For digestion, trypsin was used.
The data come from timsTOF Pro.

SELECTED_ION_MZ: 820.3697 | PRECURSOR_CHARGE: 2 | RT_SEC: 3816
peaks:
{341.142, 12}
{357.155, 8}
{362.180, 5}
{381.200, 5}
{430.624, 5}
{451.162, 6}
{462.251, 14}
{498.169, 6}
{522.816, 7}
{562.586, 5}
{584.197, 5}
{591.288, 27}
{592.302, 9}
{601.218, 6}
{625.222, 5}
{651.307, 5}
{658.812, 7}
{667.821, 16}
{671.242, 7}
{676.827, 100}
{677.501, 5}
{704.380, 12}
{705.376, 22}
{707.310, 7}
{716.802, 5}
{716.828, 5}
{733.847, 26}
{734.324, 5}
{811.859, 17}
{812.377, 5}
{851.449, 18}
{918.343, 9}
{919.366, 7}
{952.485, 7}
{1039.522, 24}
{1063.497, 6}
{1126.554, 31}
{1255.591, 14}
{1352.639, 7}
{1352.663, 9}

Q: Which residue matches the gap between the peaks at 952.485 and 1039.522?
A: The spacing comes out at 87.037. That corresponds to serine (S), residue mass 87.032.

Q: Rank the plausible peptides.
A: [Acetyl]-MNPESSTFIEDSLK (99%)

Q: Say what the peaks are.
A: 341.142 (internal NPE), 357.155 (a3+), 462.251 (y4+), 584.197 (b5-NH3+), 591.288 (y5+), 601.218 (b5+), 667.821 (y12-H2O++), 671.242 (b6-NH3+), 676.827 (y12++), 704.380 (y6+), 733.847 (y13++), 811.859 (parent-NH3++), 851.449 (y7+), 918.343 (b8-H2O+), 919.366 (b8-NH3+), 952.485 (y8+), 1039.522 (y9+), 1126.554 (y10+), 1255.591 (y11+), 1352.663 (y12+)

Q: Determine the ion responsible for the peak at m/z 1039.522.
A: The identity of the m/z 1039.522 peak is y9+: the last 9 residues (STFIEDSLK), charge 1+.

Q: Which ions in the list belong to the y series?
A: y4, y5, y6, y7, y8, y9, y10, y11, y12 and y13.